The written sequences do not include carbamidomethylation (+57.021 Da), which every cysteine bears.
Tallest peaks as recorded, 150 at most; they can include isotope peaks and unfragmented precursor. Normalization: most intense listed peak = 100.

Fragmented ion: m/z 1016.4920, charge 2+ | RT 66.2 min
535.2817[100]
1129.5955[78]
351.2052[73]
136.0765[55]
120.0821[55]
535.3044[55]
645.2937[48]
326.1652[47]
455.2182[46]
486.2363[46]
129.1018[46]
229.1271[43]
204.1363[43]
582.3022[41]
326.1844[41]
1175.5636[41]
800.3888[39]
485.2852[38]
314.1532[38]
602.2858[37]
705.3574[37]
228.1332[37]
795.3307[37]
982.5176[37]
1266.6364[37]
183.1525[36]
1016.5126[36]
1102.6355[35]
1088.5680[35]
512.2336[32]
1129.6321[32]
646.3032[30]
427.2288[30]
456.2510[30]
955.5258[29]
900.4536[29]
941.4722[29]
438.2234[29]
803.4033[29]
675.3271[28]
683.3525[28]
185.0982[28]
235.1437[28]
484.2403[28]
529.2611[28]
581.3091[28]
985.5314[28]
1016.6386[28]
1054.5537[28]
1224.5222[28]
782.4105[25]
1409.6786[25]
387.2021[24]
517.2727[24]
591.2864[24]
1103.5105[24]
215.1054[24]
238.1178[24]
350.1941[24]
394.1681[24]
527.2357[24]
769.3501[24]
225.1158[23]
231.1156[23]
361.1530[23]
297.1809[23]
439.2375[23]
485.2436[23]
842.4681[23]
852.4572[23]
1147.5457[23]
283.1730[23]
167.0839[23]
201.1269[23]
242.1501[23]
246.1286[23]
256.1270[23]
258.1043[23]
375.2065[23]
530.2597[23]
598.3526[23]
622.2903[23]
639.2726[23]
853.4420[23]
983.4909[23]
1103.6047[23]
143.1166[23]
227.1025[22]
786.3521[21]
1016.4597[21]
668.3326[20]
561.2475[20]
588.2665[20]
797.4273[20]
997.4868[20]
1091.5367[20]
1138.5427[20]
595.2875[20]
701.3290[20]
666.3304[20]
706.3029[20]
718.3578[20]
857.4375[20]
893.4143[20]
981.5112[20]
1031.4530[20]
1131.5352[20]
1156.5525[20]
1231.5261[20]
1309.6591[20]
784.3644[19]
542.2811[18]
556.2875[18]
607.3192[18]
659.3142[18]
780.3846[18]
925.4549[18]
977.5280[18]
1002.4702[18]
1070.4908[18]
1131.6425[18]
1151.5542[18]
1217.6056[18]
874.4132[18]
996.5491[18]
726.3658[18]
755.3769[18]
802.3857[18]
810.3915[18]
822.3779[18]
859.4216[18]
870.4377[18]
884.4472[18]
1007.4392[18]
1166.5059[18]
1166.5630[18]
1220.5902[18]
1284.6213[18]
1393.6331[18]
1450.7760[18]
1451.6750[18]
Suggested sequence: SPAPLDEFSFGSYVPSFGK
Posterior probability: 0.90
Error: +3.4 ppm | Intensity explained: 17% | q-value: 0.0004 | Protein match: Lebercilin (Lca5, Q80ST9) | Residues: 549-567 | Neutral mass: 2030.969 Da | Order not shown by the fragments: S1-A3, P4-D6, E7-F8, S9-F10, Y13-V14, P15-S16, G18-K19
Peak assignments:
* 120.0821 = F immonium
* 129.1018 = y1-H2O
* 136.0765 = Y immonium
* 167.0839 = b2-H2O
* 204.1363 = y2
* 228.1332 = a3
* 238.1178 = b3-H2O
* 256.1270 = b3
* 351.2052 = y3
* 517.2727 = y5-H2O
* 535.2817 = y5
* 780.3846 = y7-NH3
* 797.4273 = y7
* 884.4472 = y8
* 941.4722 = y9
* 1175.5636 = y11
* 1451.6750 = y13

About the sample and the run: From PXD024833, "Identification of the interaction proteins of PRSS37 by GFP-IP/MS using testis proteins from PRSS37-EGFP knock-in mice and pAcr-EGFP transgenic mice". In terms of species, the sample is from Mus musculus. Recorded for this sample: material: testis; genotype: PRSS37-EGFP knock-in heterozygous; extract: anti-GFP immunoprecipitation. For digestion, trypsin was used. The peptides were measured on TripleTOF 5600.